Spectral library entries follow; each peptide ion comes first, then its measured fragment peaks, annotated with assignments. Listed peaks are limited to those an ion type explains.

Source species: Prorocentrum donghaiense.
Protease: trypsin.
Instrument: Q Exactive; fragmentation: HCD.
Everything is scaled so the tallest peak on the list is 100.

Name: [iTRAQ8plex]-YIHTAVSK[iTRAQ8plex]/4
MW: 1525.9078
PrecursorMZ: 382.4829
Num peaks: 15
110.072 100 immonium H
136.076 12 immonium Y
221.104 8 int(HT-H2O)
239.115 8 int(HT)
305.209 15 intact tag
359.713 30 b3++
401.231 41 b4-H2O++
410.236 29 b4++
436.750 14 b5-H2O++
440.280 9 a1
445.755 12 b5++
451.317 26 y1
468.274 46 b1
553.362 6 a2
581.358 44 b2
Est. probability: 98%

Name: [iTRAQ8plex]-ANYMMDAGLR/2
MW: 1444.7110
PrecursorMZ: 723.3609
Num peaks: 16
104.053 8 immonium M
136.075 6 immonium Y
158.092 8 y1-NH3
175.118 46 y1
305.210 14 intact tag
328.197 6 y3-NH3
376.243 28 b1
416.261 100 y4
490.288 17 b2
653.352 7 b3
662.332 5 y6
784.392 8 b4
793.370 6 y7
1030.454 14 b6
1070.470 18 y9
1141.509 56 b8-NH3
Est. probability: 99%

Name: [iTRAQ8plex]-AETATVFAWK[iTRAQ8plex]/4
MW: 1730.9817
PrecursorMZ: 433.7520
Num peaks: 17
102.055 12 immonium E
159.092 100 immonium W
173.128 13 int(TV-CO)
201.123 9 int(TV)
305.209 19 intact tag
310.687 9 y2-NH3++
376.246 43 b1
451.315 73 y1
505.291 22 b2
588.324 8 b3-H2O
606.337 13 b3
637.395 20 y2
677.369 9 b4
708.429 8 y3
760.407 24 b5-H2O
778.419 9 b5
859.480 9 b6-H2O
Est. probability: 99%